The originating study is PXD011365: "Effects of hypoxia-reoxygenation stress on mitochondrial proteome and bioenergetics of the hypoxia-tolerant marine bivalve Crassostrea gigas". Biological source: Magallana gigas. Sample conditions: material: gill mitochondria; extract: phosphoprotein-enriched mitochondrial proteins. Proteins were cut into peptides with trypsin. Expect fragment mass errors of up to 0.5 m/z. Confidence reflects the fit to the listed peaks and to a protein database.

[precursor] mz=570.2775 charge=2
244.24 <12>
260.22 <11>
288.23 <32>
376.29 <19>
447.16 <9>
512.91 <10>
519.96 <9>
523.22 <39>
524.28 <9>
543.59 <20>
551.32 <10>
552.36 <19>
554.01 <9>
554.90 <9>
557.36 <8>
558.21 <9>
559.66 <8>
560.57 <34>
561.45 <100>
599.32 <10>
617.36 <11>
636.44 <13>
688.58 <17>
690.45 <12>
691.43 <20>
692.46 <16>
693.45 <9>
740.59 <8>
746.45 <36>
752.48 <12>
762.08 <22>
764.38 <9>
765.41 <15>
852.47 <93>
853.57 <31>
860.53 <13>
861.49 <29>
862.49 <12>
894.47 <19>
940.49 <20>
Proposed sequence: TWSEIFGGSR - 99%
Theoretical neutral mass: 1138.5407 Da | Mass error: -0.2 ppm | Explained intensity: 58% | Bond coverage: 6 of 9 | Residues the ladder does not order: G7-R10
What each peak is: 244.24 (y2-H2O), 260.22 (a2), 288.23 (b2), 376.29 (y4), 519.96 (y9++), 523.22 (y5), 524.28 (y5 iso1), 561.45 (precursor-H2O++), 599.32 (b5-H2O), 617.36 (b5), 636.44 (y6), 746.45 (b6-H2O), 764.38 (b6), 765.41 (y7), 852.47 (y8), 853.57 (y8 iso1), 860.53 (b8-H2O)